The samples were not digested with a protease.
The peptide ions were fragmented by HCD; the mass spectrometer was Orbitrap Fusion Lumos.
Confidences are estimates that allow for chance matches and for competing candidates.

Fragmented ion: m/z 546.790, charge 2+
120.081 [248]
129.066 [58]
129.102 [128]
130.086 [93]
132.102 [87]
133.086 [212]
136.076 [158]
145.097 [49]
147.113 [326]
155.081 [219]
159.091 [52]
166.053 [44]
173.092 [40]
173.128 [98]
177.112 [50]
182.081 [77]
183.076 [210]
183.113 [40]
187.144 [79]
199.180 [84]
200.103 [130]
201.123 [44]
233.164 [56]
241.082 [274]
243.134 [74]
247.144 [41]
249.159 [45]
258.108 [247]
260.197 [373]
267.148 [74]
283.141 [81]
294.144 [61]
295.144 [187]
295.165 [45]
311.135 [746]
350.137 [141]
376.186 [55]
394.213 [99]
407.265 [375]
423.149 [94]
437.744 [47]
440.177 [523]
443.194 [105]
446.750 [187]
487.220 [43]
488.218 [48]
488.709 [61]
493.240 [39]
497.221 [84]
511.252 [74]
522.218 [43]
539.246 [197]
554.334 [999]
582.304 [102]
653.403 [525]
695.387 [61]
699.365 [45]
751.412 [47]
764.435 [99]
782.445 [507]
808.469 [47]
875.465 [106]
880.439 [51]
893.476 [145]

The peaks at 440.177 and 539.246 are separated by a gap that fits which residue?
A difference of 99.069 is observed; it matches valine (V), residue mass 99.068.

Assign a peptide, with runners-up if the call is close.
#1 [-17.0265]-QAQEVFFLK | 0.99

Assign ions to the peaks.
120.08 (F immonium), 129.10 (y1-H2O), 130.09 (y1-NH3), 147.11 (y1), 155.08 (a2), 183.08 (b2), 200.10 (internal AQ), 247.14 (internal VF), 258.11 (internal QE), 260.20 (y2), 267.15 (internal FF-CO), 283.14 (a3), 295.14 (internal FF), 311.14 (b3), 376.19 (internal EVF), 394.21 (internal VFF), 407.27 (y3), 423.15 (b4-NH3), 440.18 (b4), 446.75 (y7-H2O++), 511.25 (a5), 522.22 (b5-NH3), 539.25 (b5), 554.33 (y4), 653.40 (y5), 764.44 (y6-H2O), 782.45 (y6), 893.48 (y7-NH3)

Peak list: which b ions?
b2, b3, b4 and b5.

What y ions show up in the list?
y1, y2, y3, y4, y5 and y6.